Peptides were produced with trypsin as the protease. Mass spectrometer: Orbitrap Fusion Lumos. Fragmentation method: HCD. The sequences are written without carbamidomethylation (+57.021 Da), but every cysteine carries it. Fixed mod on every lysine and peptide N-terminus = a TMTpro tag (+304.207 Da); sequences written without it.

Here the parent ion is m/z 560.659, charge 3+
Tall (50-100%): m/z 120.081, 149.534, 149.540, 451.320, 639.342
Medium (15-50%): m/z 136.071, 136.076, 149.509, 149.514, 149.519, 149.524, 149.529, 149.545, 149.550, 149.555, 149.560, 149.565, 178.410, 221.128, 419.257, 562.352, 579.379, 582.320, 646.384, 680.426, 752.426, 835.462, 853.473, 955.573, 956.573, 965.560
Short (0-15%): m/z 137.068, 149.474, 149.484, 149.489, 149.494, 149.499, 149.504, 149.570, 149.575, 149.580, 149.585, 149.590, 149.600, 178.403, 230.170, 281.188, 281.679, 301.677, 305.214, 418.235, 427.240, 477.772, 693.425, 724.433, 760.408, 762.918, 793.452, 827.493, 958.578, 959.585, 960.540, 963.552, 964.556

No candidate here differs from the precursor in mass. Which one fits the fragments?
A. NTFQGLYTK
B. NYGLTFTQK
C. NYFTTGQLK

B

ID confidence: 0.99
Interpreted peaks:
F immonium: 120.081
Y immonium: 136.076
y2-NH3^2+: 281.679
tag ion: 305.214
b1: 419.257
y1: 451.320
y2-NH3: 562.352
y2: 579.379
b2: 582.320
b3: 639.342
y3: 680.426
a4: 724.433
b4: 752.426
y4: 827.493
b5-H2O: 835.462
b5: 853.473